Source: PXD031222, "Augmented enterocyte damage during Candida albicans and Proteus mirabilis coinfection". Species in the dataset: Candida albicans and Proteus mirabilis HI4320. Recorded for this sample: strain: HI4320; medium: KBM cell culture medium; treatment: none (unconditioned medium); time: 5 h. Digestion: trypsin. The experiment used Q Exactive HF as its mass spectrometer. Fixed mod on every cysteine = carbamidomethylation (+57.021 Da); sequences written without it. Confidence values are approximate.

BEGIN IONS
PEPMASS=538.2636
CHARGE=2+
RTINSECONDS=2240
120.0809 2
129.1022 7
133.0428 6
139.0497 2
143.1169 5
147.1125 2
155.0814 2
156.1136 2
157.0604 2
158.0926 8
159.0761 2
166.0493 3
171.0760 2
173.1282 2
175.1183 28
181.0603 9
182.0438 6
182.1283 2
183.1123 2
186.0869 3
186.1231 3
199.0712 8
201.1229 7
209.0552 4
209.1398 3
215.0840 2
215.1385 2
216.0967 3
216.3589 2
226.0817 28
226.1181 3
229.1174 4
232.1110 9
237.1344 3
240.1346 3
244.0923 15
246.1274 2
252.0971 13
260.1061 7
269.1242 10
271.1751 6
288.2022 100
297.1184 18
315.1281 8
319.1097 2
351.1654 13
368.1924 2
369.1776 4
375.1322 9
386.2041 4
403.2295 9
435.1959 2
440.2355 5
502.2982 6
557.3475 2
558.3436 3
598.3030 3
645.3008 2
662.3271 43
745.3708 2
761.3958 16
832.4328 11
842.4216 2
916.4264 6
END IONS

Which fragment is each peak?
* 175.1183 = y(1)
* 288.2022 = y(2)
* 403.2295 = y(3)
* 502.2982 = y(4)
* 662.3271 = y(5)
* 761.3958 = y(6)
* 832.4328 = y(7)
* 244.0923 = b(2)
* 315.1281 = b(3)
* 158.0926 = y(1)-NH3
* 271.1751 = y(2)-NH3
* 386.2041 = y(3)-NH3
* 645.3008 = y(5)-NH3
* 226.0817 = b(2)-H2O
* 297.1184 = b(3)-H2O
* 216.0967 = a(2)
* 186.0869 = internal-NA
* 201.1229 = internal-DI-CO
* 229.1174 = internal-DI
* 232.1110 = internal-VC-CO
* 260.1061 = internal-VC
* 375.1322 = internal-CVD
* 133.0428 = immonium C(cam)

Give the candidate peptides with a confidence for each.
ENAVCVDIR
Confidence: almost certain, 99%

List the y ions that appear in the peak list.
y1, y2, y3, y4, y5, y6 and y7.